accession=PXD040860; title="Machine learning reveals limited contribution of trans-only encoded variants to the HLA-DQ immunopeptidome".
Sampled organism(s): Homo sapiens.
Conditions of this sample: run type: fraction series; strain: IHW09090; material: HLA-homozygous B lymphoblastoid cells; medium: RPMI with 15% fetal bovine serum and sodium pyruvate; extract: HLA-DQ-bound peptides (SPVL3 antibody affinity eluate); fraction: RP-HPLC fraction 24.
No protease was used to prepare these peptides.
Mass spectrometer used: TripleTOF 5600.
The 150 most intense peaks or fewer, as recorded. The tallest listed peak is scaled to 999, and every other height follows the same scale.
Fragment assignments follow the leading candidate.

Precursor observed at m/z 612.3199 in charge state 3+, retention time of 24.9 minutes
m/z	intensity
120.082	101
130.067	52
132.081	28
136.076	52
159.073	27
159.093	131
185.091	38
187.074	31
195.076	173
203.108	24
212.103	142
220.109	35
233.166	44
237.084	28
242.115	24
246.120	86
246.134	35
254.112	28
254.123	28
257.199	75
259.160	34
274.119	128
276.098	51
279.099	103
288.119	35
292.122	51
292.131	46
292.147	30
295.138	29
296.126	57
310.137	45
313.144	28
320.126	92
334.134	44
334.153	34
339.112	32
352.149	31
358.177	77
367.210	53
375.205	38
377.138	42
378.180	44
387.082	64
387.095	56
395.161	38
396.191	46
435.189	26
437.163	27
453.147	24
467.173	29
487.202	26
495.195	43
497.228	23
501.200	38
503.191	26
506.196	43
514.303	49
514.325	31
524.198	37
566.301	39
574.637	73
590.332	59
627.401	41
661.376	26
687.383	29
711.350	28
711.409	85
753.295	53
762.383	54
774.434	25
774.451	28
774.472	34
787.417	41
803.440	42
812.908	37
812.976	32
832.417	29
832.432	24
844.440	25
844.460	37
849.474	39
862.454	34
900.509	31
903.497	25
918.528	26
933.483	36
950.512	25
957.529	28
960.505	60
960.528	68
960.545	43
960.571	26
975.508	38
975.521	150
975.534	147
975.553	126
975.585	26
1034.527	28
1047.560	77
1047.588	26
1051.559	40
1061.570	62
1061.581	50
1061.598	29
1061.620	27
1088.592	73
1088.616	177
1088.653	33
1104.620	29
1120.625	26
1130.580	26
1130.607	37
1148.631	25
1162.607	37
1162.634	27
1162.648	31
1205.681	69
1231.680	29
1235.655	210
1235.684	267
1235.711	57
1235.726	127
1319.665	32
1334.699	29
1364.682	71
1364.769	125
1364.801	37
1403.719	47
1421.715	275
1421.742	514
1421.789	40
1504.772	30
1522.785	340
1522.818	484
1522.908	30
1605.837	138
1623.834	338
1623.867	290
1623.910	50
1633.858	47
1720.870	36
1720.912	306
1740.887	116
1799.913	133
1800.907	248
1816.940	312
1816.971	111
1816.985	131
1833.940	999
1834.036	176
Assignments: 120.08 -> imm. F, 159.09 -> imm. W, 195.08 -> b2-NH3, 212.10 -> b2, 288.12 -> int. TGE, 295.14 -> b3-H2O, 296.13 -> b3-NH3, 313.14 -> b3, 375.21 -> y3, 396.19 -> b4-H2O, 435.19 -> int. TGEF, 590.33 -> y5, 661.38 -> y6, 900.51 -> y8-H2O, 918.53 -> y8, 957.53 -> y9-H2O, 975.53 -> y9, 1088.62 -> y10, 1235.68 -> y11, 1403.72 -> y13-H2O, 1421.74 -> y13, 1504.77 -> y14-H2O, 1522.79 -> y14, 1605.84 -> y15-H2O, 1623.83 -> y15, 1720.91 -> y16
Proposed peptides:
1. NPTTGEFLGRTAKSWGL, 0.99
Mods: none
Chemical formula: C82H127N23O25
Calculated mass: 1833.9373 Da
Precursor error: +0.3 ppm
Intensity explained: 28%
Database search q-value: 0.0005
Species: Homo sapiens
Residues whose order the peaks leave open: G5-E6, R10-T11, K13-S14, W15-L17